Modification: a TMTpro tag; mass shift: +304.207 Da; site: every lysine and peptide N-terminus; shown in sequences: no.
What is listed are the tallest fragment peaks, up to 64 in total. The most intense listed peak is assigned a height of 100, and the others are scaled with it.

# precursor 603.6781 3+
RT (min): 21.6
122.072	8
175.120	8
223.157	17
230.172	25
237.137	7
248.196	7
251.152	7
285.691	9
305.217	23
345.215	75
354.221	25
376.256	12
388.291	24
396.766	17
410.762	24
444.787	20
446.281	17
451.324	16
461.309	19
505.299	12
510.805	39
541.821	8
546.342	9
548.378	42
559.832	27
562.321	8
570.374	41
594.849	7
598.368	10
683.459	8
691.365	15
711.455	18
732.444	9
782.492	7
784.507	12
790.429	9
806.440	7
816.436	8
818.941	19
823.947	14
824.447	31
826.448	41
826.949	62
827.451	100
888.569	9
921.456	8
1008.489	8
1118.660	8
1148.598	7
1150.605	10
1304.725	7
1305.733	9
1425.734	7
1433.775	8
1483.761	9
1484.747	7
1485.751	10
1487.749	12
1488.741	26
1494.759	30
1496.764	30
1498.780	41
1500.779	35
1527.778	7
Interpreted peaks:
whole tag	305.22
b1	376.26
y5^2	444.79
y1	451.32
b2	505.30
y2	548.38
y7^2	559.83
b3	562.32
b4	691.37
y4-NH3	784.51
y5	888.57
b6	921.46
b7	1008.49
y7	1118.66
y9	1304.73
y9+i	1305.73
y10	1433.78
Call: AEGETESPRPK
Probability correct: 0.99
Modifications: only the fixed ones
Elemental formula: C65[13C]14H131N17[15N]4O26
Calculated mass: 1807.9925 Da
Bonds covered: 8 of 10
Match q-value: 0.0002
Species: Mus musculus
Precursor neutral mass: 1808.012 Da

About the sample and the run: Species sampled: Mus musculus. Neocortex tissue fractions run on short gels, in-gel trypsin digestion, TMT 18-plex labelling, pooling, basic pH reverse phase fractionation, nano C18 LC-MS/MS (90 min gradient) in data-dependent HCD mode on an Orbitrap. Sample details: run type: fraction series; material: neocortex; fraction: basic pH fraction 42. Cleavage enzyme: trypsin. The instrument in this experiment was Orbitrap Exploris 480; ions were fragmented by HCD.